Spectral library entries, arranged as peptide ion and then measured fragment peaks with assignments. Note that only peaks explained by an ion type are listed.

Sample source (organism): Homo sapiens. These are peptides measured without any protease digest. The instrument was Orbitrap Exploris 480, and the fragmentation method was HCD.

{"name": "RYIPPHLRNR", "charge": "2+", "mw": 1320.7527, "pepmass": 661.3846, "Mz": [110.07, 112.09, 157.11, 175.12, 195.11, 289.16, 405.26, 433.26, 436.75, 445.26, 517.30, 574.33, 574.82, 583.33, 652.38, 652.87, 872.49, 889.51, 1147.64, 1148.64, 1165.66], "ab": [7, 2, 8, 5, 2, 2, 3, 3, 2, 3, 3, 4, 10, 48, 16, 100, 3, 5, 2, 2, 5], "ann": ["imm(H)", "imm(R-17)", "y1-18", "y1", "internal-PP", "y2", "a3", "b3", "y7-17^2", "y3", "b8^2", "b9^2", "y9-17^2", "y9^2", "parent-18^2", "parent-17^2", "y7-17", "y7", "b9", "y9-17", "y9"]}
Certainty: 0.98

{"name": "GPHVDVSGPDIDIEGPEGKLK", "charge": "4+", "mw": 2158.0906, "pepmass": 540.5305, "Mz": [110.07, 127.09, 129.10, 130.09, 147.11, 155.08, 185.09, 201.12, 213.09, 229.12, 260.20, 270.11, 274.13, 292.14, 326.17, 336.21, 344.14, 352.16, 364.72, 391.21, 420.23, 441.20, 445.32, 449.21, 470.92, 485.78, 488.23, 506.24, 543.30, 554.28, 574.36, 577.31, 599.84, 605.30, 657.35, 671.41, 692.33, 705.88, 721.36, 728.43, 731.34, 734.39, 749.36, 839.46, 857.47, 961.44, 970.56, 1085.58], "ab": [26, 42, 68, 12, 21, 27, 12, 62, 53, 25, 12, 34, 14, 24, 13, 38, 21, 11, 34, 15, 17, 52, 29, 13, 34, 12, 12, 50, 20, 19, 18, 20, 18, 38, 22, 39, 20, 38, 11, 100, 13, 17, 37, 17, 66, 14, 25, 46], "ann": ["imm(H)", "a2", "y1-18", "y1-17", "y1", "b2", "internal-PD-28", "internal-DI-28", "internal-PD", "internal-DI", "y2", "internal-GPD", "b3-18", "b3", "internal-PDI", "y6^2", "internal-DID", "internal-HVD", "y7^2", "b4", "y8-18^2", "internal-PDID", "y4", "internal-PHVD", "y13^3", "y9^2", "b5-18", "b5", "y10^2", "internal-PDIDI", "y5", "a6", "y11^2", "b6", "y12^2", "y6", "b7", "y13^2", "a8", "y7", "b8-18", "y14^2", "b8", "y8-18", "y8", "b10", "y9", "y10"]}
Certainty: 0.99

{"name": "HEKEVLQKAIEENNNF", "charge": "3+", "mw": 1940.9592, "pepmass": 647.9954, "Mz": [110.07, 120.08, 166.09, 239.11, 249.10, 267.11, 532.30, 588.84, 623.32, 653.37, 718.39, 736.40, 864.46], "ab": [100, 97, 16, 8, 10, 35, 13, 8, 10, 9, 9, 9, 9], "ann": ["imm(H)", "imm(F)", "y1", "a2", "b2-18", "b2", "b9^2", "b10^2", "b5", "b11^2", "b6-18", "b6", "b7"]}
Certainty: 0.99